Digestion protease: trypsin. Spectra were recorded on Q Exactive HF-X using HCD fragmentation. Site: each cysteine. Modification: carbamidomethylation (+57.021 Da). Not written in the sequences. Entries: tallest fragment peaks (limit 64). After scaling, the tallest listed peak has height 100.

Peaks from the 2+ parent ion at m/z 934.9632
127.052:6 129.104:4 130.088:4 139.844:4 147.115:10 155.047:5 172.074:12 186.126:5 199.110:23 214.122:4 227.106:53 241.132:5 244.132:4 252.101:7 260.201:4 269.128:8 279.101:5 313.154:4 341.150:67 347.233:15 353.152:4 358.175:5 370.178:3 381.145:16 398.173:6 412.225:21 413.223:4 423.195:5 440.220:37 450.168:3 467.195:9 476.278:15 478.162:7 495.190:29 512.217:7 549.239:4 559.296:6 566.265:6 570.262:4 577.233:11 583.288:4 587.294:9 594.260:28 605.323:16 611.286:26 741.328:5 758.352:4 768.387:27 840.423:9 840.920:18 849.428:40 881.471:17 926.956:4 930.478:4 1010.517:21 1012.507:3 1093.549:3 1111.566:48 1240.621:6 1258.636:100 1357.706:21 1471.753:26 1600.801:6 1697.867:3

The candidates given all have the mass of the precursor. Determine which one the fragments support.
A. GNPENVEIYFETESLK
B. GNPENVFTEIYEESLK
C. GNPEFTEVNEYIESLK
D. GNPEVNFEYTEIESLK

GNPENVFTEIYEESLK, choice B.

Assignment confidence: 99%
Annotated peaks: y1-H2O 129.104 | y1-NH3 130.088 | y1 147.115 | b2-NH3 155.047 | b2 172.074 | internal NV-CO 186.126 | internal PE-CO 199.110 | internal NV 214.122 | internal PE 227.106 | a3 241.132 | b3-NH3 252.101 | y2 260.201 | b3 269.128 | internal NPE 341.150 | y3 347.233 | a4 370.178 | b4-NH3 381.145 | b4 398.173 | internal PENV 440.220 | y4 476.278 | b5-NH3 495.190 | b5 512.217 | a6 583.288 | internal PENVF 587.294 | b6-NH3 594.260 | y5 605.323 | b6 611.286 | b7-NH3 741.328 | b7 758.352 | y6 768.387 | y14-H2O 2+ 840.423 | y14-NH3 2+ 840.920 | y14 2+ 849.428 | y7 881.471 | y8 1010.517 | y9-H2O 1093.549 | y9 1111.566 | y10-H2O 1240.621 | y10 1258.636 | y11 1357.706 | y12 1471.753 | y13 1600.801